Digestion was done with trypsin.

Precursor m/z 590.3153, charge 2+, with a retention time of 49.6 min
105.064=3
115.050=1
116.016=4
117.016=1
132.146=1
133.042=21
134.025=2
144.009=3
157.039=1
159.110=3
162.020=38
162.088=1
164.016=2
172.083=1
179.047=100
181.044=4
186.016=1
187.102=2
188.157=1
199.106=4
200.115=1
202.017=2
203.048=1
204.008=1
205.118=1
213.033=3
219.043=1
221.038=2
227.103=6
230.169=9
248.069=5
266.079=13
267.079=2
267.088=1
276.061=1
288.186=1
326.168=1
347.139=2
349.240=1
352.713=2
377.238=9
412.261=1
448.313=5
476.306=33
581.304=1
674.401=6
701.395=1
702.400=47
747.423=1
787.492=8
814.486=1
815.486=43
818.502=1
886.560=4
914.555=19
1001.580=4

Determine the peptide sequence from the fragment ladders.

The precursor m/z of 590.3153 at charge 2+ translates to a neutral mass of 1178.616 Da.

b ions read from the N-terminal end; the starting point is a proton (1.007):
b1 377.238: +376.231 = F with the terminal +229.16
b2 476.306: +99.068 = V
b4 702.400: +226.094 = a gap that may be E + P (this step gives no order)
b5 815.486: +113.086 = L/I
b6 914.555: +99.069 = V
b7 1001.580: +87.025 = S
Difference between MH+ less water and the last b ion: 160.03 = C(+57.02)

Reading, N- to C-terminus: [+229.1629]-FV{226.094}LVSC[+57.0215] (unresolved stretches are given as masses). L is written for L/I.

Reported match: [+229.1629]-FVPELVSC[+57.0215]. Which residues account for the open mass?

- PE: calculated 226.095, observed 226.094
The whole peptide comes to 1178.621 Da, against 1178.616 measured.

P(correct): 99%
Fragment matches: 179.047 y1 | 702.400 b4 | 815.486 b5 | 476.306 b2 | 133.042 imm(C(cam)) | 914.555 b6 | 266.079 y2 | 230.169 whole tag | 377.238 b1 | 787.492 a5 | 227.103 internal-PE | 674.401 a4 | 248.069 y2-H2O | 448.313 a2 | 1001.580 b7 | 199.106 internal-PE-CO | 886.560 a6 | 347.139 y3-H2O | 581.304 parent-H2O^2+ | 349.240 a1 | 326.168 internal-VPE